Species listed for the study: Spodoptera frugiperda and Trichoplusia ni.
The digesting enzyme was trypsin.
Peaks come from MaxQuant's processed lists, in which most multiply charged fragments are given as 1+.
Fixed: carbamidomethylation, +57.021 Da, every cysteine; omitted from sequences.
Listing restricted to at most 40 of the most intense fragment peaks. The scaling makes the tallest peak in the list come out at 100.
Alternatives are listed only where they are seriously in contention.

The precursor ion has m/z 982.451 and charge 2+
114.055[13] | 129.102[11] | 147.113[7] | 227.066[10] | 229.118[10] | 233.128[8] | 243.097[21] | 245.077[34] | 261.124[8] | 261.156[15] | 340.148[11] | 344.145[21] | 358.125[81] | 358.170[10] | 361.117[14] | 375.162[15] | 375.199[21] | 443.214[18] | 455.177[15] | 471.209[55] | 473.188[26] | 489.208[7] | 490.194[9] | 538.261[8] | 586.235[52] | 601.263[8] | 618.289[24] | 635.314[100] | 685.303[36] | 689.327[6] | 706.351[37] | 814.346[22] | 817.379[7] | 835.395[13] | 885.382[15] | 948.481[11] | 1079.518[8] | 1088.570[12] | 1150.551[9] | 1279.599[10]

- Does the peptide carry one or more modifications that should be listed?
  Yes, acetylation on the N-terminus.

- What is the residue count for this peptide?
  Residues: 17.

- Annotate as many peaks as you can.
  b1 114.055; y1-H2O 129.102; y1 147.113; ED-H2O internal 227.066; DL internal 229.118; PY-CO internal 233.128; b2 243.097; ED internal 245.077; PY internal 261.124; y2 261.156; DLD internal 344.145; b3 358.125; y3-NH3 358.170; y3 375.199; a4 443.214; b4 471.209; EDLD internal 473.188; PYNN internal 489.208; y4 538.261; b5 586.235; y5-NH3 618.289; y5 635.314; b6 685.303; y6-NH3 689.327; y6 706.351; b7 814.346; y7-H2O 817.379; y7 835.395; b8 885.382; y8 948.481; y9 1079.518; y10 1150.551; y11 1279.599

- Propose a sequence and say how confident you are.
  [+42.0106]-AEDLDVEAMLEAPYNNK
Est. probability: 99%
Not ruled out: none

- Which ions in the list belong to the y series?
  y1, y2, y3, y4, y5, y6, y7, y8, y9, y10 and y11.